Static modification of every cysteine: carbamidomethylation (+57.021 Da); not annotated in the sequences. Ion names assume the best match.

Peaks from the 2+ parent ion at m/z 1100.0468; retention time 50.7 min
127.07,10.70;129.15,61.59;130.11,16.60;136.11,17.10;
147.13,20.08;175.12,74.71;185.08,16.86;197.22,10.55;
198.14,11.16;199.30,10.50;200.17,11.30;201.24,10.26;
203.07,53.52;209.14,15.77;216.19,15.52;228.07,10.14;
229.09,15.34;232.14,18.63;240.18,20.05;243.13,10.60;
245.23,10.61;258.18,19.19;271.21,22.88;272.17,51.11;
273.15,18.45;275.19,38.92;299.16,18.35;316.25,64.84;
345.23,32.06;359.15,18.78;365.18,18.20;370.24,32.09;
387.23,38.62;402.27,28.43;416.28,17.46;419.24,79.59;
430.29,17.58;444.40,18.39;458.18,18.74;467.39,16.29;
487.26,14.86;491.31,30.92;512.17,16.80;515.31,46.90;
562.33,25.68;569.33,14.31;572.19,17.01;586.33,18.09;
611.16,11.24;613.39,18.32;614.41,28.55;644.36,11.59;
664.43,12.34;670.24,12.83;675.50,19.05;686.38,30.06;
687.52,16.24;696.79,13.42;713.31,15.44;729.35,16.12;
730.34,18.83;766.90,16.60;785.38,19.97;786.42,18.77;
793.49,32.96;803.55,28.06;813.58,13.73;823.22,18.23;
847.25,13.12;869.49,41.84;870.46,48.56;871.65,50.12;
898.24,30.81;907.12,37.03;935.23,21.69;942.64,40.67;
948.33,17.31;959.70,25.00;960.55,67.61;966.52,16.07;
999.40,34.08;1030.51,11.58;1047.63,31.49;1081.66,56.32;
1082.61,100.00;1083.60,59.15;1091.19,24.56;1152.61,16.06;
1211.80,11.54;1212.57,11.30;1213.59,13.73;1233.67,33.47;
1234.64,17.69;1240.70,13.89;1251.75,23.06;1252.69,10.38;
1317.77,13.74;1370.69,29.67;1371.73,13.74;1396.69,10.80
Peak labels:
m/z 129.15: y1-H2O
m/z 147.13: y1
m/z 175.12: a2
m/z 185.08: b2-H2O
m/z 203.07: b2
m/z 258.18: y2-NH3
m/z 275.19: y2
m/z 316.25: b3
m/z 359.15: a4
m/z 387.23: b4
m/z 430.29: a5
m/z 458.18: b5
m/z 487.26: a6
m/z 491.31: y4
m/z 515.31: b6
m/z 562.33: y5
m/z 586.33: a7
m/z 614.41: b7
m/z 675.50: y6
m/z 729.35: y12^2
m/z 793.49: y14^2
m/z 803.55: y7
m/z 871.65: y16^2
m/z 907.12: y17^2
m/z 942.64: y18^2
m/z 966.52: b11
m/z 1030.51: y9-NH3
m/z 1047.63: y9
m/z 1091.19: precursor-H2O^2
m/z 1152.61: b12
m/z 1233.67: y10
m/z 1234.64: y10 iso1
m/z 1370.69: y11
m/z 1371.73: y11 iso1
m/z 1396.69: b14
Hits: {"AMIAAGVAGSHWEDQLASEKK": 0.99}
Mods: none; Precursor error: +0.0 ppm; Intensity explained: 41%; Backbone bonds with an ion: 16 of 20; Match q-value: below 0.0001; Protein's organism: Mycolicibacterium smegmatis; Order not fixed by the main ion series: A1-M2, A8-G9, E13-D14, S18-E19

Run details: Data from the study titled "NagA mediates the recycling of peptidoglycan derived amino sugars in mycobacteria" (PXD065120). Sample organism: Mycolicibacterium smegmatis. Digestion enzyme: trypsin. Instrument | Orbitrap Fusion. MS2 resolution: low (0.5 m/z tolerance).